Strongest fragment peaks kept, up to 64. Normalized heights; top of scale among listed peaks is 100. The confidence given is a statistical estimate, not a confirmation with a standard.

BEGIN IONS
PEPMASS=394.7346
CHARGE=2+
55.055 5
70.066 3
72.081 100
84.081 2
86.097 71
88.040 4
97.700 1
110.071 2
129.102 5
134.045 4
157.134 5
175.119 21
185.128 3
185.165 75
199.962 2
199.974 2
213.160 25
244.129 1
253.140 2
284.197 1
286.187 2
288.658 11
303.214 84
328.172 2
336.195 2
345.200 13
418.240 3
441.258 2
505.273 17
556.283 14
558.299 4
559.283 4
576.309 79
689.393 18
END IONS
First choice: VLASDKR (near certain)
Modified residues: none; Calculated mass: 787.4552 Da; Mass error: -0.7 ppm; Protein's organism: Rattus norvegicus; Observed mass: 787.455 Da; Cleavage: one end was not made by the enzyme; Order not shown by the fragments: none
Assignments: V immonium 72.081; K-NH3 immonium 84.081; L/I immonium 86.097; D immonium 88.040; internal LA-CO 157.134; y1 175.119; internal LA 185.128; a2 185.165; b2 213.160; internal DK 244.129; y4^2+ 253.140; b3 284.197; y2-NH3 286.187; y5^2+ 288.658; y2 303.214; y6-H2O^2+ 336.195; y6^2+ 345.200; y3 418.240; y4 505.273; y5-H2O 558.299; y5-NH3 559.283; y5 576.309; y6 689.393

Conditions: The material is from Rattus norvegicus. The sample: method: nanoLC-MS/MS, data-dependent acquisition, label-free. Enzyme used for proteolysis: trypsin.